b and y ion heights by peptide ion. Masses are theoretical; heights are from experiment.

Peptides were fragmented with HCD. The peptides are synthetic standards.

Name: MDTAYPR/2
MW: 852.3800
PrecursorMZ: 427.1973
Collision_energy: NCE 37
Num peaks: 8
175.119 50 y1
247.075 36 b2
272.172 57 y2
348.122 6 b3
435.235 46 y3
506.272 52 y4
607.320 100 y5
722.347 68 y6

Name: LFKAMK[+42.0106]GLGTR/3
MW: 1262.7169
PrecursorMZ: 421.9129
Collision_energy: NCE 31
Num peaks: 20
175.119 17 y1
223.640 1 y4++
261.160 5 b2
276.167 23 y2
333.188 67 y3
337.203 6 y6++
389.255 3 b3
402.723 4 y7++
438.242 1 y8++
446.272 23 y4
460.292 12 b4
502.289 69 y9++
503.294 100 y5
575.824 31 y10++
591.332 7 b5
673.399 28 y6
804.440 35 y7
818.459 6 b7
875.477 89 y8
1003.572 1 y9

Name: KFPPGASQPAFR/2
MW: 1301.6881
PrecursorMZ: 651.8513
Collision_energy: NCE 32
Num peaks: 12
175.119 5 y1
276.171 2 b2
465.743 26 y9++
490.277 6 y4
514.270 100 y10++
618.336 1 y5
705.368 3 y6
776.405 2 y7
833.426 7 y8
930.479 22 y9
1027.532 16 y10
1174.600 3 y11

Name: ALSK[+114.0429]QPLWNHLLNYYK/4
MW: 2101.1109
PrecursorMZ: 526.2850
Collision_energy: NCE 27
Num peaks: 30
147.113 5 y1
185.128 20 b2
257.653 1 b4++
310.176 5 y2
321.682 4 b5++
370.208 2 b6++
473.239 2 y3
475.758 5 y7++
487.594 23 y11+++
514.298 3 b4
530.281 1 y12+++
532.780 6 y8++
576.812 1 b9++
587.282 7 y4
610.993 5 y13+++
625.819 39 y9++
640.004 38 y14+++
642.357 9 b5
645.341 1 b10++
677.699 5 y15+++
682.362 14 y10++
700.366 11 y5
730.888 100 y11++
739.410 1 b6
794.917 6 y12++
813.451 7 y6
950.509 6 y7
1064.552 5 y8
1152.616 1 b9
1250.632 3 y9

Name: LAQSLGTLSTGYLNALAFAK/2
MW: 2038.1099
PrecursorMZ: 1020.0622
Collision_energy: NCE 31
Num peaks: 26
147.113 11 y1
185.128 14 b2
218.150 15 y2
313.187 30 b3
365.218 25 y3
400.219 29 b4
436.255 40 y4
513.303 12 b5
549.340 22 y5
570.325 5 b6
620.377 18 y6
671.372 11 b7
734.420 27 y7
735.404 5 y14++
784.456 7 b8
847.504 20 y8
963.520 3 y19++
1010.567 15 y9
1067.588 41 y10
1168.636 44 y11
1255.668 100 y12
1368.752 36 y13
1469.800 20 y14
1526.821 65 y15
1639.905 12 y16
1726.937 9 y17